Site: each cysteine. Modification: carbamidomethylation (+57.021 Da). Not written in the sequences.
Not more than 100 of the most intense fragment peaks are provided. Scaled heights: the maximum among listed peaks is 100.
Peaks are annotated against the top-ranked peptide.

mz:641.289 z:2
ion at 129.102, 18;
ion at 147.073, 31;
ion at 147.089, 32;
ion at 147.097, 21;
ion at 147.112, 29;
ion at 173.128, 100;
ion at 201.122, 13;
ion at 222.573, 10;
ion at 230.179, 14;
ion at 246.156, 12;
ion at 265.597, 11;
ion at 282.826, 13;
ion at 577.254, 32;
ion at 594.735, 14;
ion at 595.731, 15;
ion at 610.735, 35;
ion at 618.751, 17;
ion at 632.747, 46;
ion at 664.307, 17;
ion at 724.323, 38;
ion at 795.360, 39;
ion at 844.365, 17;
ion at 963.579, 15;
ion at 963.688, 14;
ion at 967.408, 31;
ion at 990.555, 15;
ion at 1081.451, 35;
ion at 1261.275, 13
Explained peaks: 246.156 y_2 +AR; 577.254 y_5 +SDE; 724.323 y_6 +F; 795.360 y_7 +A; 967.408 y_9 +GD; 1081.451 y_10 +N; 201.122 b_2 +SI; 173.128 a_2
Peptide: SINGDAFSDEAR
Posterior probability: 99%
PTMs: none
Molecular formula: C52H80N16O22
Cleavages seen: 6 of 11
Residues whose order the peaks leave open: S1-I2, G4-D5, S8-E10, A11-R12

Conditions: The proteins had been digested by trypsin. The fragmentation method was HCD, and the measurements were made on Orbitrap Fusion Lumos.